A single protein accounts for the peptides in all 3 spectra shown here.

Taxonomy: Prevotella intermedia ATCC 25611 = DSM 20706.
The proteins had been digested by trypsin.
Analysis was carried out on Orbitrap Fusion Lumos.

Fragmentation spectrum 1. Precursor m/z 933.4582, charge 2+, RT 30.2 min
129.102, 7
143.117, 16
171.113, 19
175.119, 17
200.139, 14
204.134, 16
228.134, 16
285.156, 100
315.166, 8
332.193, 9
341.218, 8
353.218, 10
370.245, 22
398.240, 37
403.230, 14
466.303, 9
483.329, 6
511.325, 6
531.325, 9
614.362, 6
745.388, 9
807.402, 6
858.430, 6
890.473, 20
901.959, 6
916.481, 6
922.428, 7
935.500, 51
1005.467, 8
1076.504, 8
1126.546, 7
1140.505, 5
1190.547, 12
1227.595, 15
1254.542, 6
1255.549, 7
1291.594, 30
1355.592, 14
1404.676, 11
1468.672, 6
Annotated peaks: b3+ at 285.16; b4+ at 398.24; y12-CH4SO+ at 1291.59; a4+ at 370.25; b2+ at 171.11; a2+ at 143.12; IN internal at 228.13; y2+ at 204.13; KA internal at 200.14; y12+ at 1355.59; y4+ at 403.23; y11-CH4SO+ at 1190.55; y13-CH4SO+ at 1404.68; y5+ at 531.33; y3+ at 332.19; INL internal at 341.22; y10-CH4SO+ at 1076.50; y9-CH4SO+ at 1005.47; y3-NH3+ at 315.17; y1-H2O+ at 129.10; y8+ at 922.43; y11+ isotope at 1255.55; y7+ at 807.40; y13+ at 1468.67; a5+ at 483.33; b5+ at 511.33; y11+ at 1254.54; y6-CH4SO+ at 614.36; y8-CH4SO+ at 858.43; y10+ at 1140.51
Candidate peptides:
1. GINLLTNAM[Oxidation]DEM[Oxidation]KAQGK: 99%

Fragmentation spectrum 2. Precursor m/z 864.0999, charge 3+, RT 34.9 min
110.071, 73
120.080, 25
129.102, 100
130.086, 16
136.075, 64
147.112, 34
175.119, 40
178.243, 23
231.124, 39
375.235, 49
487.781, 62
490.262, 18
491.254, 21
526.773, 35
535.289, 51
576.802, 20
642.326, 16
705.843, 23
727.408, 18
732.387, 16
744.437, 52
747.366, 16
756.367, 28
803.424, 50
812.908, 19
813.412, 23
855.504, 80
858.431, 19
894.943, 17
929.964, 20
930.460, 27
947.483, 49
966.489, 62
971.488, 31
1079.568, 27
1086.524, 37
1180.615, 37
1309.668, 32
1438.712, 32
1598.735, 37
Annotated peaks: b8+ at 855.50; H immonium at 110.07; Y immonium at 136.08; y8+ at 966.49; b9-H2O++ at 487.78; y7+ at 803.42; y3+ at 375.24; y1+ at 175.12; y13+ at 1598.74; y10+ at 1180.62; y11+ at 1309.67; y12+ at 1438.71; b13++ at 756.37; y9+ at 1079.57; b16++ isotope at 930.46; b2-NH3++ at 120.08; b12++ at 705.84; b14++ isotope at 813.41; b10++ at 576.80; b16++ at 929.96; b14++ at 812.91; prec-NH3+++ at 858.43; b7+ at 727.41; y4+ at 490.26; b13-H2O++ at 747.37; y6+ at 732.39
Candidate peptides:
1. RVEALTGKHC[Carbamidomethyl]EETLYALEDTVR: 99%

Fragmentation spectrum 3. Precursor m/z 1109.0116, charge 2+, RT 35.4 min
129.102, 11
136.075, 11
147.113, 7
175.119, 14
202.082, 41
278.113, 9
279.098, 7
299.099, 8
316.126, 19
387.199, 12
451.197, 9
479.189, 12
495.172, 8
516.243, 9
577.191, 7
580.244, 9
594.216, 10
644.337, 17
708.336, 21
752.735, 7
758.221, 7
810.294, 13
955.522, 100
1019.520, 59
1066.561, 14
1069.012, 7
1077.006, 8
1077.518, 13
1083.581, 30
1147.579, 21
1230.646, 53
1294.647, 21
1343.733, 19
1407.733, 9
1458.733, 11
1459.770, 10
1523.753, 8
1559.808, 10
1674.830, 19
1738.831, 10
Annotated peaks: y8-CH4SO+ at 955.52; y8+ at 1019.52; y10-CH4SO+ at 1230.65; b2+ at 202.08; y9-CH4SO+ at 1083.58; y9+ at 1147.58; y5+ at 708.34; y10+ at 1294.65; y11-CH4SO+ at 1343.73; b3+ at 316.13; y14-CH4SO+ at 1674.83; y5-CH4SO+ at 644.34; y1+ at 175.12; b7+ at 810.29; b4+ at 479.19; y3-CH4SO+ at 387.20; Y immonium at 136.08; y13-CH4SO+ at 1559.81; b5+ at 594.22; y14+ at 1738.83; y3+ at 451.20; NY internal at 278.11; y11+ at 1407.73; y4-CH4SO+ at 516.24; y4+ at 580.24; prec-CH4SO++ at 1077.01; b3-NH3+ at 299.10; YDTD internal at 495.17; YD internal at 279.10; b5-NH3+ at 577.19
Candidate peptides:
1. NSNYDTDIFQPTIKEM[Oxidation]ER: 99%

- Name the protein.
  Alanine--tRNA ligase (alaS, A0AAD1BIR5).

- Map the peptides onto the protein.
  NSNYDTDIFQPTIKEMER (266-283), GINLLTNAMDEMKAQGK (406-422), RVEALTGKHCEETLYALEDTVR (721-742).

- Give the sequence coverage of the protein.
  Coverage = 57/901 residues = 6%.